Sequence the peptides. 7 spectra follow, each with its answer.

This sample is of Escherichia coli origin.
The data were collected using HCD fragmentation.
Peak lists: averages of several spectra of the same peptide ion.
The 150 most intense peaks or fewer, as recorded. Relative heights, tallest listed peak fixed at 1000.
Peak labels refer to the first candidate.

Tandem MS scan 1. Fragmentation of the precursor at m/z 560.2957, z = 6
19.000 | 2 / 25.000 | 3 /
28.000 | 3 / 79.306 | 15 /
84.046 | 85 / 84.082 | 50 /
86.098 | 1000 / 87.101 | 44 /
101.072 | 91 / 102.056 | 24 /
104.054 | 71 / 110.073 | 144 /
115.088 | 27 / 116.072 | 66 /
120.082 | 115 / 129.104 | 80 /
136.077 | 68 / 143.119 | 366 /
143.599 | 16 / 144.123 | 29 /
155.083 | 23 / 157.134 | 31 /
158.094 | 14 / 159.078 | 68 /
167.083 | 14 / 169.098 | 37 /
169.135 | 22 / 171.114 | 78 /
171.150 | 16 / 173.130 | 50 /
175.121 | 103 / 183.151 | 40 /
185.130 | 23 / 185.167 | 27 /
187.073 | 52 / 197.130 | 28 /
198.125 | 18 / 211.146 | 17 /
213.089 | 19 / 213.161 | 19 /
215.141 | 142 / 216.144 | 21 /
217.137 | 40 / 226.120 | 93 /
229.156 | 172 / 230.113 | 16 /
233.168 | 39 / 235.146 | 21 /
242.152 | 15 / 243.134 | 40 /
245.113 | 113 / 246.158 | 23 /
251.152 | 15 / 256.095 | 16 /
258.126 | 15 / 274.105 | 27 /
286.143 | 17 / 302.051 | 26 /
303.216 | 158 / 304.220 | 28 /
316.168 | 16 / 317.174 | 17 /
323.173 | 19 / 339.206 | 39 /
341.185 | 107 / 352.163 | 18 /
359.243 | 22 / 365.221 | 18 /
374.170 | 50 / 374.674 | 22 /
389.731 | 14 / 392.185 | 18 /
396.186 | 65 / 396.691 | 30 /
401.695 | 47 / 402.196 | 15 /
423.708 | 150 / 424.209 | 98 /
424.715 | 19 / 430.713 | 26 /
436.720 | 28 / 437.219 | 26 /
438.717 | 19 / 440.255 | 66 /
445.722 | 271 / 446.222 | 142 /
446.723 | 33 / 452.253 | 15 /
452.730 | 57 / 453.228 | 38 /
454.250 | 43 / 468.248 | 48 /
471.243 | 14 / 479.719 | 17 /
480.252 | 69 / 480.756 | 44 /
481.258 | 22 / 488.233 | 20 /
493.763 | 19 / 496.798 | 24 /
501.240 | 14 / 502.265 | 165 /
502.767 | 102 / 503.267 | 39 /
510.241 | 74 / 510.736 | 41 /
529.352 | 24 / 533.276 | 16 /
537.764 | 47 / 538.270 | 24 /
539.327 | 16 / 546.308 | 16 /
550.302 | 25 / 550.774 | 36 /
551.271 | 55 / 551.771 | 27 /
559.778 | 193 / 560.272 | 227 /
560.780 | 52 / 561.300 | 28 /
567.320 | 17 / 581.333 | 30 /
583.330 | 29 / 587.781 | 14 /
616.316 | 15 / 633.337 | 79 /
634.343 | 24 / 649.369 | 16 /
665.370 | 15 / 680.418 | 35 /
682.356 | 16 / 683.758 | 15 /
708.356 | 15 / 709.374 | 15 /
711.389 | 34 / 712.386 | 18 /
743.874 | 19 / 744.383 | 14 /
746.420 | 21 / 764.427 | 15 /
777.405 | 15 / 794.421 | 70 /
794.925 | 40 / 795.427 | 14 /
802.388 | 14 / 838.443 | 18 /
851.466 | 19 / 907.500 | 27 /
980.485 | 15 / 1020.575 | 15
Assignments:
- y1, 175.121
- y2, 303.216
- y4, 546.308
- y5, 633.337
- y5++, 317.174
- y6, 746.420
- y13++, 794.421
- b2, 171.114
- b3, 286.143
- y1-NH3, 158.094
- y2-NH3++, 143.599
- y5-NH3, 616.316
- a2, 143.119
- internal DAS-H2O, 256.095
- internal DAS, 274.105
- internal PSRIE, 583.330
- internal PSRIEQ, 711.389
- imm. E-H2O, 84.046
- imm. K-NH3, 84.082
- imm. L/I, 86.098
- imm. Q, 101.072
- imm. E, 102.056
- imm. M, 104.054
- imm. H, 110.073
- imm. L/I M+1, 87.101
- a2 M+1, 144.123
- y2 M+1, 304.220
- y5 M+1, 634.343
- internal PSRIEQ M+1, 712.386
- y13++ M+1, 794.925
- y13++ M+2, 795.427
Best candidate: GLDASIEHDIVHGLQALPSRIEQMLSQDKR
How sure: probable, 90%
Competing matches: none found
Modifications: none
Matched intensity: 35%
Cleavages seen: 8 of 29
Source protein: Glutamine--fructose-6-phosphate aminotransferase [isomerizing] (glmS, P17169)
Position in protein: 425-454
Order not shown by the fragments: G1-L2, A4-L17, P18-M24, Q27-D28

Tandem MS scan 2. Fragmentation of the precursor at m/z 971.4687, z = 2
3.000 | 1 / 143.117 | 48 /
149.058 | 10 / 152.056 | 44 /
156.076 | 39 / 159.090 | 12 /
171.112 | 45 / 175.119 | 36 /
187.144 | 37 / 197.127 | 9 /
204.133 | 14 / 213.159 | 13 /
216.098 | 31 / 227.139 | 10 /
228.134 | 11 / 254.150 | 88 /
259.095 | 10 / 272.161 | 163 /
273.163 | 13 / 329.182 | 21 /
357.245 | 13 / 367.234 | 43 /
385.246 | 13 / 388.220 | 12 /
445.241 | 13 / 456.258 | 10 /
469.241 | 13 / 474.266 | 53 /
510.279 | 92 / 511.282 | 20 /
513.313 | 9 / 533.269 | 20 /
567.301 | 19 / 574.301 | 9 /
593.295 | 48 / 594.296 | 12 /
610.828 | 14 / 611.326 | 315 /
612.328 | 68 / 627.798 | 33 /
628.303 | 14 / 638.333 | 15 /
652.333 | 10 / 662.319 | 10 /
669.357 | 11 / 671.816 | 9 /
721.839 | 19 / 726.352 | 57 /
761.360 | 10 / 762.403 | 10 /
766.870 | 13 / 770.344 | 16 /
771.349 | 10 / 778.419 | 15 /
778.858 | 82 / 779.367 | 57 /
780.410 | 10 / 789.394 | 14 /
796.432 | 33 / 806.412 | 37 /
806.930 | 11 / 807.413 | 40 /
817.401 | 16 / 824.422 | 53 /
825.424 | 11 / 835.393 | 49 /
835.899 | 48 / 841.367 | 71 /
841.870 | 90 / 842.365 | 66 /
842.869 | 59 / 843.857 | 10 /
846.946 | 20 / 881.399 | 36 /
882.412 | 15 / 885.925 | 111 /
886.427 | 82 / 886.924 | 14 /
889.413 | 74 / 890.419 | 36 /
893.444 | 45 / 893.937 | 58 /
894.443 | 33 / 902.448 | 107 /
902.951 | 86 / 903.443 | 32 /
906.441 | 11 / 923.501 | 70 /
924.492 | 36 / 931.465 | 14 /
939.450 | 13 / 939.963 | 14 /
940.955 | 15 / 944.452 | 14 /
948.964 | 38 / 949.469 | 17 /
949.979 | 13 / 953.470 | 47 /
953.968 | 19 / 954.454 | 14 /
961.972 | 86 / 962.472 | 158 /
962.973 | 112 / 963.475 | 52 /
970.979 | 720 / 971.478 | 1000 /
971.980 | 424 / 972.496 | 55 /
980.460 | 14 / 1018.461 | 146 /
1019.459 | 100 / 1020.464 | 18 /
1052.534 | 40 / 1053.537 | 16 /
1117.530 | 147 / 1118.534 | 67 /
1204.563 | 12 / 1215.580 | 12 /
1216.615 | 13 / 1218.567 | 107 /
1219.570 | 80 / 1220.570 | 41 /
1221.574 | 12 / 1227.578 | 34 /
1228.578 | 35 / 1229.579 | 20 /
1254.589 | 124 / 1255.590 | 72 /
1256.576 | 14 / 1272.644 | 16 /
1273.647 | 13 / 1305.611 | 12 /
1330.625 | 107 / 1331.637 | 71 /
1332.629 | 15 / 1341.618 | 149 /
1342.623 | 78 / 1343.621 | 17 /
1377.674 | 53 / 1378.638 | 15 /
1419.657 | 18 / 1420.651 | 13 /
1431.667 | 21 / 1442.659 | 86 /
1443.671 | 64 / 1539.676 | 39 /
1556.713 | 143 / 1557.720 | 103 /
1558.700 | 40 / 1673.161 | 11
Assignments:
- y1, 156.076
- y4, 510.279
- y5, 611.326
- y6, 726.352
- y7, 889.413
- y8, 1018.461
- y9, 1117.530
- y10, 1254.589
- y10++, 627.798
- y11, 1341.618
- y12, 1442.659
- y12++, 721.839
- b2, 171.112
- b3, 272.161
- b4, 385.246
- b9, 924.492
- b16++, 893.937
- y13-H2O, 1539.676
- y13-H2O++, 770.344
- b3-H2O, 254.150
- b4-H2O, 367.234
- a2, 143.117
- a4, 357.245
- p-H2O++, 962.472
- p++, 971.478
- internal TPTR, 456.258
- b3 M+1, 273.163
- y4 M+1, 511.282
- y5 M+1, 612.328
- y10++ M+1, 628.303
- y7 M+1, 890.419
- b16++ M+1, 894.443
- p-H2O++ M+1, 962.973
- p-H2O++ M+2, 963.475
- p++ M+1, 971.980
- p++ M+2, 972.496
- y8 M+1, 1019.459
- y8 M+2, 1020.464
- y9 M+1, 1118.534
- y10 M+1, 1255.590
- y10 M+2, 1256.576
- y11 M+1, 1342.623
- y11 M+2, 1343.621
- y12 M+1, 1443.671
Best candidate: GITIN(deam)TSHVEYDTPTRH
How sure: confident, 99%
Competing matches: none found
Modifications: deamidation on N5
Matched intensity: 51%
Cleavages seen: 13 of 16
Order not shown by the fragments: G1-I2, P14-R16

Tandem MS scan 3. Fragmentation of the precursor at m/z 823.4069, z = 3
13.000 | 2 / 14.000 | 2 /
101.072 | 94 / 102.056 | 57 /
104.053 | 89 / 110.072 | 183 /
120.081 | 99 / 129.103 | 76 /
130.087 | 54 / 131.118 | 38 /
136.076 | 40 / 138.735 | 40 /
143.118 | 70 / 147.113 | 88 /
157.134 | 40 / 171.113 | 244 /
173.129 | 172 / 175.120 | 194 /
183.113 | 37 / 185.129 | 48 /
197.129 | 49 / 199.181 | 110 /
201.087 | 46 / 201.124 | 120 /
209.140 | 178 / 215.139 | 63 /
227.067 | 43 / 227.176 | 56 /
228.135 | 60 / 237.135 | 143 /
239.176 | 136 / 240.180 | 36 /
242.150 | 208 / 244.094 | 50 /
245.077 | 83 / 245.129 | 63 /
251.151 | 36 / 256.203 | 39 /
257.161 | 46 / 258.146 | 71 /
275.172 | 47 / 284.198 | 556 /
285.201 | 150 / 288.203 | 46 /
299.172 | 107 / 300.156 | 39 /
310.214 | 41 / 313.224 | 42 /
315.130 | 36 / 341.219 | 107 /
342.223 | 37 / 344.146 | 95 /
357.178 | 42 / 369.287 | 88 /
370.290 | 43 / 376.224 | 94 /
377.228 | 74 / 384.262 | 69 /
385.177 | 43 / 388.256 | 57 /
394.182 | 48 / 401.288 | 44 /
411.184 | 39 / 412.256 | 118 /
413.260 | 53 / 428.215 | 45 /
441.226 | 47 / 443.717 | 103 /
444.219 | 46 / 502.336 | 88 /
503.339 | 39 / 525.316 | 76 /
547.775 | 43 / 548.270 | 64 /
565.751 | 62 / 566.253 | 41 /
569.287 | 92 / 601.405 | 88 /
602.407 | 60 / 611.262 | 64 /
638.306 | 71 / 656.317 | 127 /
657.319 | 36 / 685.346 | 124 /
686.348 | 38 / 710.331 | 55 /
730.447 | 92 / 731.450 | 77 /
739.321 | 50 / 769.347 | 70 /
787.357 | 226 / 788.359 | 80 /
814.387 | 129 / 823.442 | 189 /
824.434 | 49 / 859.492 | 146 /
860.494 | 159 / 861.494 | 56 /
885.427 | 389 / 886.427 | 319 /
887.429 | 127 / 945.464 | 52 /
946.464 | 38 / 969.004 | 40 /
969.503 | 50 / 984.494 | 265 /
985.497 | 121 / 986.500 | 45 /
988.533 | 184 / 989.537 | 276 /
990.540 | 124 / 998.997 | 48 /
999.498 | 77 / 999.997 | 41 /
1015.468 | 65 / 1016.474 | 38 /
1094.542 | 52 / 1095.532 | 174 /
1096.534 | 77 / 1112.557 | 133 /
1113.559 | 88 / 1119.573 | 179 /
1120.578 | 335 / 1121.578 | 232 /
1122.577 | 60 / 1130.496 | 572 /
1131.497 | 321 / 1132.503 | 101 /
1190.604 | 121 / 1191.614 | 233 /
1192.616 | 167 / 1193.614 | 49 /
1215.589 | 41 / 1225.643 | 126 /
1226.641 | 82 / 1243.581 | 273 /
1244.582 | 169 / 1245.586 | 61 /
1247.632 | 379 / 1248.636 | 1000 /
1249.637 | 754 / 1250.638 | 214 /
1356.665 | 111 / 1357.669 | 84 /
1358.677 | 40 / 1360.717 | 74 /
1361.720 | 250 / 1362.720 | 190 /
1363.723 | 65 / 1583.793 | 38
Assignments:
- y1, 147.113
- y2, 275.172
- y3, 388.256
- y4, 525.316
- y5, 685.346
- y6, 814.387
- y7, 885.427
- y8, 984.494
- y9, 1112.557
- y10, 1225.643
- b2, 237.135
- b4, 441.226
- b5, 569.287
- b6, 656.317
- b7, 787.357
- b7++, 394.182
- b8++, 443.717
- b9, 1015.468
- b10, 1130.496
- b10++, 565.751
- b11, 1243.581
- b12, 1356.665
- b14, 1583.793
- y1-H2O, 129.103
- y1-NH3, 130.087
- y2-H2O, 257.161
- y2-NH3, 258.146
- y9-H2O, 1094.542
- y9-NH3, 1095.532
- y9-H2O++, 547.775
- y9-NH3++, 548.270
- b6-H2O, 638.306
- b7-H2O, 769.347
- b7-H2O++, 385.177
- a2, 209.140
- a11, 1215.589
- internal QVA, 299.172
- internal VAE, 300.156
- internal LQV, 341.219
- internal VED, 344.146
- internal C(cam)HL, 411.184
- internal LQVA, 412.256
- internal QVAE, 428.215
- imm. Q, 101.072
- imm. E, 102.056
- imm. M, 104.053
- imm. H, 110.072
- imm. F, 120.081
- internal LQV M+1, 342.223
- internal LQVA M+1, 413.260
- b8++ M+1, 444.219
- b10++ M+1, 566.253
- b6 M+1, 657.319
- y5 M+1, 686.348
- b7 M+1, 788.359
- y7 M+1, 886.427
- y7 M+2, 887.429
- y8 M+1, 985.497
- y8 M+2, 986.500
- b9 M+1, 1016.474
- y9-NH3 M+1, 1096.534
- y9 M+1, 1113.559
- b10 M+1, 1131.497
- b10 M+2, 1132.503
- y10 M+1, 1226.641
- b11 M+1, 1244.582
- b11 M+2, 1245.586
- b12 M+1, 1357.669
- b12 M+2, 1358.677
Best candidate: HVGFQSMVEDILQVAEC(cam)HLQK
How sure: confident, 99%
Competing matches: none found
Modifications: carbamidomethylation on C17
Matched intensity: 43%
Cleavages seen: 18 of 20
Order not shown by the fragments: H1-V2, G3-F4

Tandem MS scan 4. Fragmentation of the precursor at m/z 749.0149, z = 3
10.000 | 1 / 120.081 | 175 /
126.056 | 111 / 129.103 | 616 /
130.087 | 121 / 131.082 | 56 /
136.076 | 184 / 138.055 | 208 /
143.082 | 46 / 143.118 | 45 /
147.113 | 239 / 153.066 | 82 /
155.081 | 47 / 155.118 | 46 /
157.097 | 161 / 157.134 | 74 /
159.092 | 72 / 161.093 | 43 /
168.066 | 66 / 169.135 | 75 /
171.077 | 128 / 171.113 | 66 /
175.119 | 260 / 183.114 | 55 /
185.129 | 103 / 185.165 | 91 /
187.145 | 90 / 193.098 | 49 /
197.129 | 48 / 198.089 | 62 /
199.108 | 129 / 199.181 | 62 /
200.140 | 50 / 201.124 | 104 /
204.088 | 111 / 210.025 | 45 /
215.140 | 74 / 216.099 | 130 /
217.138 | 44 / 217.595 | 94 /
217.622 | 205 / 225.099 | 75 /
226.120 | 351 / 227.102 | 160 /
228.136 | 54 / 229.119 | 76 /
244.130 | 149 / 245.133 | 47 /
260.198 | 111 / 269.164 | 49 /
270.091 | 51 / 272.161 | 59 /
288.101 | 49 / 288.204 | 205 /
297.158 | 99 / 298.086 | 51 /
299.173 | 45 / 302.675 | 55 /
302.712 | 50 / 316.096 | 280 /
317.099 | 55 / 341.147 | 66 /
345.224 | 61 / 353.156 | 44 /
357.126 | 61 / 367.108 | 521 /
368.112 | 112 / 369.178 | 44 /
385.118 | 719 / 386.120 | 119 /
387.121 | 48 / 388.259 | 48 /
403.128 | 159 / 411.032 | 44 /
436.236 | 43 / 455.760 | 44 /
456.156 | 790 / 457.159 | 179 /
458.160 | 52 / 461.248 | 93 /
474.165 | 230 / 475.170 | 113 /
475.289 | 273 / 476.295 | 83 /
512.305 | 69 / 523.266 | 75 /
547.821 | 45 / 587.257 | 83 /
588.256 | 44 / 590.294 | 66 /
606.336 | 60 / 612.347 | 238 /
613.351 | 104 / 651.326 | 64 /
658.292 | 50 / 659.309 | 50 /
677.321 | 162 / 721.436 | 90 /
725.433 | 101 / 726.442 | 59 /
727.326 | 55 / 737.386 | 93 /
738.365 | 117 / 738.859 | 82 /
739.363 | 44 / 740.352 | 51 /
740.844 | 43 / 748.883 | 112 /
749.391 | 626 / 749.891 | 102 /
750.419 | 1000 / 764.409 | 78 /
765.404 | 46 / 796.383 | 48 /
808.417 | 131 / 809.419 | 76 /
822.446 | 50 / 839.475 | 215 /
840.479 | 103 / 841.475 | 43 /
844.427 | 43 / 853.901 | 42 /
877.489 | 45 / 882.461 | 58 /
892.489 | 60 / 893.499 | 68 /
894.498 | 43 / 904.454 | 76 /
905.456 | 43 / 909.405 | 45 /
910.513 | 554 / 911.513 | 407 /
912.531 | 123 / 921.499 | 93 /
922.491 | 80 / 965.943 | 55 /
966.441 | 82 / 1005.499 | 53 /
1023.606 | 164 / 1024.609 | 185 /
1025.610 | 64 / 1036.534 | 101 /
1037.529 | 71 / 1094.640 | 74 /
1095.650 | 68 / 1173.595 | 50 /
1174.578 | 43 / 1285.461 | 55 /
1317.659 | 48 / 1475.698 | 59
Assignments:
- y1, 175.119
- y2, 288.204
- y3, 345.224
- y5, 606.336
- y6, 737.386
- y7, 808.417
- y8, 921.499
- y8++, 461.248
- y9, 1036.534
- y10, 1173.595
- y12, 1317.659
- y12++, 659.309
- y14, 1475.698
- y14++, 738.365
- y18++, 965.943
- b2, 157.097
- b3, 244.130
- y8-NH3, 904.454
- b3-H2O, 226.120
- b4-H2O, 297.158
- b6-H2O, 523.266
- a2, 129.103
- internal GTG-H2O, 198.089
- internal GTG, 216.099
- internal PEN, 341.147
- imm. F, 120.081
- b3 M+1, 245.133
- y14++ M+1, 738.859
- y14++ M+2, 739.363
- y7 M+1, 809.419
- y8-NH3 M+1, 905.456
- y8 M+1, 922.491
- y18++ M+1, 966.441
- y9 M+1, 1037.529
Best candidate: GVSAPENN(deam)GTGSHDLAMNFGIR
How sure: probable, 85%
Competing matches: GVSAPEN(deam)NGTGSHDLAMNFGIR (unlikely, 15%)
Positional isomers that this scan does not fully resolve.
Modifications: deamidation on N8
Matched intensity: 22%
Cleavages seen: 14 of 21
Source protein: Fe(3+) dicitrate transport protein FecA (fecA, P13036)
Position in protein: 162-183
Order not shown by the fragments: G1-V2, P5-N8, G9-T10, G11-S12, N18-F19

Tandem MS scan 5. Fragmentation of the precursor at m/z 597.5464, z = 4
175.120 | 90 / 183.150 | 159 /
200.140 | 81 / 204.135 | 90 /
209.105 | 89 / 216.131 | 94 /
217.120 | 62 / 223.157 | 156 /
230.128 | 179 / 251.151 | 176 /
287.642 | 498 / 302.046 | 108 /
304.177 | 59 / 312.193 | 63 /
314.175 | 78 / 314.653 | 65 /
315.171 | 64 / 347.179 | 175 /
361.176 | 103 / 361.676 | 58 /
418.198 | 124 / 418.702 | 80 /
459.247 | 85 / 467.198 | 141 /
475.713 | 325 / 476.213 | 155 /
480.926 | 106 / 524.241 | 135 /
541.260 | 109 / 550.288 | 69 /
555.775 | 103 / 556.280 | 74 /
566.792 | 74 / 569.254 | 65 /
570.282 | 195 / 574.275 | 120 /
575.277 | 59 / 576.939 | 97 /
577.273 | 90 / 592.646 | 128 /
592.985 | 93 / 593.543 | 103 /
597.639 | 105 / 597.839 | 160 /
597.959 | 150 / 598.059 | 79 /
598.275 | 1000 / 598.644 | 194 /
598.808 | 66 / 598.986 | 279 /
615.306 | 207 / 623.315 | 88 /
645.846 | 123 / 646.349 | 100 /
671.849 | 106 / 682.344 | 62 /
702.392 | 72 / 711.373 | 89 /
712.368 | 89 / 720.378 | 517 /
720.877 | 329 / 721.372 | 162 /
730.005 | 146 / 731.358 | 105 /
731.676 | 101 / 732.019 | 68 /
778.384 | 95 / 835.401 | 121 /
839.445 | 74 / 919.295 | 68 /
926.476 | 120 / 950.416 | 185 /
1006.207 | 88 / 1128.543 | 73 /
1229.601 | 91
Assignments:
- y2, 204.135
- y6, 702.392
- y7, 839.445
- y8, 926.476
- y12++, 712.368
- b2, 251.151
- b4, 459.247
- b4++, 230.128
- b5, 574.275
- b5++, 287.642
- b6++, 361.176
- b7, 835.401
- b7++, 418.198
- b12++, 731.358
- y3-H2O, 315.171
- b3-H2O, 304.177
- a2, 223.157
- internal PLT, 312.193
- b6++ M+1, 361.676
- b7++ M+1, 418.702
- b5 M+1, 575.277
Best candidate: HIAHDFNEPLTWSHNRVEGK
How sure: confident, 99%
Competing matches: none found
Modifications: none
Matched intensity: 24%
Cleavages seen: 10 of 19
Order not shown by the fragments: H1-I2, A3-H4, P9-W12, N15-E18, G19-K20

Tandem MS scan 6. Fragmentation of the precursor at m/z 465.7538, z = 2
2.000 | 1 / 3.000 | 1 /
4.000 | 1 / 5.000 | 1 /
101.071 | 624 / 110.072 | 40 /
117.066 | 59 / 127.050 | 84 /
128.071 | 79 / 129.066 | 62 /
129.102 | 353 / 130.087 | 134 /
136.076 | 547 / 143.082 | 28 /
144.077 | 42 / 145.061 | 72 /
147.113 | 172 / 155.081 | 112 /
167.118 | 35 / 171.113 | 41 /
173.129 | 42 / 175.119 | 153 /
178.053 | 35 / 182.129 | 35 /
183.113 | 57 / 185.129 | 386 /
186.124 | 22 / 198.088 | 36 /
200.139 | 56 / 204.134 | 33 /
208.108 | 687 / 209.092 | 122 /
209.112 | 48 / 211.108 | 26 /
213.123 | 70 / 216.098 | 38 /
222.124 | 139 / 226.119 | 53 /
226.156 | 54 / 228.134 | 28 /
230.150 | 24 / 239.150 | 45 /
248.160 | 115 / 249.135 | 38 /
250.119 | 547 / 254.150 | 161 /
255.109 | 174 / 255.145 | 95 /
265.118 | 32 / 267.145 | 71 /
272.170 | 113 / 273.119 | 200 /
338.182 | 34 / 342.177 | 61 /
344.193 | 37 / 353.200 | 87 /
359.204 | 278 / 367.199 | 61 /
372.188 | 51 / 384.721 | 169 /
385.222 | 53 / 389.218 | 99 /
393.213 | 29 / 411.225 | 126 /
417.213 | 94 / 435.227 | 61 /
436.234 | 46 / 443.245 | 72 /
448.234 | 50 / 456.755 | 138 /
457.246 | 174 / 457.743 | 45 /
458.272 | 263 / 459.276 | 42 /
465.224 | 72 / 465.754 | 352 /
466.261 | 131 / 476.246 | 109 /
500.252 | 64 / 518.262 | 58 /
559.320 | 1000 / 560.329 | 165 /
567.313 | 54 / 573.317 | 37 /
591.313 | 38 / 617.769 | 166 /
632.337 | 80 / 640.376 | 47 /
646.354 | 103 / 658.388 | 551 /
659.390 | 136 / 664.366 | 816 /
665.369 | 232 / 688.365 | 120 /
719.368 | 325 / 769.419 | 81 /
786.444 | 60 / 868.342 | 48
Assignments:
- y1, 175.119
- y2, 272.170
- y3, 359.204
- y4, 458.272
- y5, 559.320
- y6, 658.388
- y7, 786.444
- b2, 145.061
- b3, 273.119
- b4, 372.188
- y2-NH3, 255.145
- y3-NH3, 342.177
- y6-H2O, 640.376
- y7-NH3, 769.419
- y7-H2O++, 384.721
- b2-H2O, 127.050
- b3-H2O, 255.109
- a2, 117.066
- a4, 344.193
- p-NH3++, 457.246
- p++, 465.754
- imm. Q, 101.071
- y7-H2O++ M+1, 385.222
- p-NH3++ M+1, 457.743
- y4 M+1, 459.276
- p++ M+1, 466.261
- y5 M+1, 560.329
- y6 M+1, 659.390
Best candidate: GSQVTVSPR
How sure: confident, 99%
Competing matches: none found
Modifications: none
Matched intensity: 40%
Cleavages seen: 7 of 8
Source protein: Outer membrane lipoprotein SlyB (slyB, P0A905)
Position in protein: 147-155
Order not shown by the fragments: G1-S2

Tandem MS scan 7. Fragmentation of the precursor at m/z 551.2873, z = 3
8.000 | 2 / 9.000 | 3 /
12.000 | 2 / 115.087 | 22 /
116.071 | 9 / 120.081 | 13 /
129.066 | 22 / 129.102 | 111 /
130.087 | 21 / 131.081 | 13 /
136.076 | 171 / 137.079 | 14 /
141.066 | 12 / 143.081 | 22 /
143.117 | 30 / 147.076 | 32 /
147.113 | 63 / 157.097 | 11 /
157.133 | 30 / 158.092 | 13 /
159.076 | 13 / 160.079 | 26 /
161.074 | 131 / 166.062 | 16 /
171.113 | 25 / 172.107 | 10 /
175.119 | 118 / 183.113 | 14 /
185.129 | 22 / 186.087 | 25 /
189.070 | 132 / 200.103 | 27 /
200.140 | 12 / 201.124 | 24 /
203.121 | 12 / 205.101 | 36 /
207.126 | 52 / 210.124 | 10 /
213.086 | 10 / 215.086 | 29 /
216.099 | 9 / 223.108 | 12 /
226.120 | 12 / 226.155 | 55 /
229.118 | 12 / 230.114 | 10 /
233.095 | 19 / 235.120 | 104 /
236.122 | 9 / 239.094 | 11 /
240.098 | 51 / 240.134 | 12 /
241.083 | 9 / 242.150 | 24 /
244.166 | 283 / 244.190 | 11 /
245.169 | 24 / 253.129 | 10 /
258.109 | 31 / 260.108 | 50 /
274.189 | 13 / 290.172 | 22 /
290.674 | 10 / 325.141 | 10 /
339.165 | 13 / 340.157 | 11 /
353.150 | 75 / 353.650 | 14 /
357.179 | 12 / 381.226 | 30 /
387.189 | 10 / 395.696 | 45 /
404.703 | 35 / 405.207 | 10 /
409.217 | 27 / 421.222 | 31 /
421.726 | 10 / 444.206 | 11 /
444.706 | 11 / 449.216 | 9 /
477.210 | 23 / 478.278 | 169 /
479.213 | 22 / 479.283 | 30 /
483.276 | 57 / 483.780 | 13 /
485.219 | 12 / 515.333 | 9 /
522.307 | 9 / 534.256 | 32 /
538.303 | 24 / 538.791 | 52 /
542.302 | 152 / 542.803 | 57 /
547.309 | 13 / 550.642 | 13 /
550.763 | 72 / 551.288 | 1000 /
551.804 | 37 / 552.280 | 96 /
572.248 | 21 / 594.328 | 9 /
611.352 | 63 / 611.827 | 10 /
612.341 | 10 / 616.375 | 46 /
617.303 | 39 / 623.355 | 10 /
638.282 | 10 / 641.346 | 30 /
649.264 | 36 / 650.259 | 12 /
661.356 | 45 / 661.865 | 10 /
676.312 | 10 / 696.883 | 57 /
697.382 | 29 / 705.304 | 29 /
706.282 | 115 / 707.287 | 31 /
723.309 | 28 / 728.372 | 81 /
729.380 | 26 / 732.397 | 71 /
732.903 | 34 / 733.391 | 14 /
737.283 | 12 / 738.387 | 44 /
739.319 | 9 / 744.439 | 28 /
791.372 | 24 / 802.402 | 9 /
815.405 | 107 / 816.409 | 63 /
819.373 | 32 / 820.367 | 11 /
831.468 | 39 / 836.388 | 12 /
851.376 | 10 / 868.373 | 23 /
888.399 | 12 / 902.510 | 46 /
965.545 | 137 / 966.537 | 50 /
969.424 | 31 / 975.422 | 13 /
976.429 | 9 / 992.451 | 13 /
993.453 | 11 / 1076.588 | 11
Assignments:
- y1, 147.113
- y2, 244.166
- y6, 611.352
- y9, 965.545
- y9++, 483.276
- y10++, 547.309
- y11++, 611.827
- y12++, 661.356
- y13++, 696.883
- y14++, 732.397
- b2, 189.070
- b3, 260.108
- y1-H2O, 129.102
- y1-NH3, 130.087
- y2-H2O, 226.155
- y6-NH3, 594.328
- y10-NH3, 1076.588
- y10-H2O++, 538.303
- y10-NH3++, 538.791
- a2, 161.074
- p+++, 551.288
- internal PAA, 240.134
- internal AAV, 242.150
- internal VEQ-H2O, 339.165
- internal VEQ, 357.179
- y2 M+1, 245.169
- y9++ M+1, 483.780
- y12++ M+1, 661.865
- y13++ M+1, 697.382
- y14++ M+1, 732.903
- y9 M+1, 966.537
Best candidate: GMAAVEQPEKPAAQPK
How sure: confident, 99%
Competing matches: none found
Modifications: none
Matched intensity: 43%
Cleavages seen: 9 of 15
Source protein: Small ribosomal subunit protein uS3 (rpsC, P0A7V3)
Position in protein: 210-225
Order not shown by the fragments: G1-M2, P8-K10, P11-Q14